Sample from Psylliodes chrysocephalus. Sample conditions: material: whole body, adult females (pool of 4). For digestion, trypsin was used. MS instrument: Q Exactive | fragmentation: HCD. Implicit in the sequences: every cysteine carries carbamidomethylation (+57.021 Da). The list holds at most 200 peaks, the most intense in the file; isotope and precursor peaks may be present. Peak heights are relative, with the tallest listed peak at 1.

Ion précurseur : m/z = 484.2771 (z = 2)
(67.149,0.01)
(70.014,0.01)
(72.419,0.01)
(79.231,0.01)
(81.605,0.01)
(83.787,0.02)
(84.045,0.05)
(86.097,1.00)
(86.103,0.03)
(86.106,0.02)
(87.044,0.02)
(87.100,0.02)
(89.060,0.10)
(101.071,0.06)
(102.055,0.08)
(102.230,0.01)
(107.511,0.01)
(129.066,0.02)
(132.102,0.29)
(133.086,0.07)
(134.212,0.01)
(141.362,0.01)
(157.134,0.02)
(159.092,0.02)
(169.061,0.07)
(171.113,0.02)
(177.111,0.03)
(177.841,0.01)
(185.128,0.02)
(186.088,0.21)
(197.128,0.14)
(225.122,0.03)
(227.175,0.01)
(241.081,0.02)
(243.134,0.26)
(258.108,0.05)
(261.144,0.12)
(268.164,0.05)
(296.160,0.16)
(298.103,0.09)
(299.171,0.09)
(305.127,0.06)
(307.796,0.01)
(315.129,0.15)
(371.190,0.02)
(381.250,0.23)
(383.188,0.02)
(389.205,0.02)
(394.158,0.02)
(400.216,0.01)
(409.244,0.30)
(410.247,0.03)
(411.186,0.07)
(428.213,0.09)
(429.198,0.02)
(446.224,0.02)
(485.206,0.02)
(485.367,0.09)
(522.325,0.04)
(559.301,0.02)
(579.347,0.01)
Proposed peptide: [Gln->pyro-Glu]-QLALLGQEL [very strong, 99%]
Calculated mass: 966.5386 Da
Mass error: +1.1 ppm
Share of listed intensity explained: 80%
Bonds covered: 7 of 8
Protein: Protein sly1 homolog (PSYICH_LOCUS4762, A0A9P0CQA4)
Protein positions: 620-628
Peak annotations: a1 84.05 | Imm-L/I 86.10 | Imm-Q 101.07 | Imm-E 102.06 | y1 132.10 | int(LA-CO) 157.13 | int(LG) 171.11 | int(LA) 185.13 | int(GQ) 186.09 | a2 197.13 | b2 225.12 | int(LL) 227.18 | y2-H2O 243.13 | int(QE) 258.11 | y2 261.14 | a3 268.16 | b3 296.16 | int(LGQ) 299.17 | int(GQE) 315.13 | y3-H2O 371.19 | a4 381.25 | y3 389.21 | b4 409.24 | b4 13C 410.25 | y4-H2O 428.21 | y4-NH3 429.20 | y4 446.22 | b5 522.33 | y5 559.30 | b6 579.35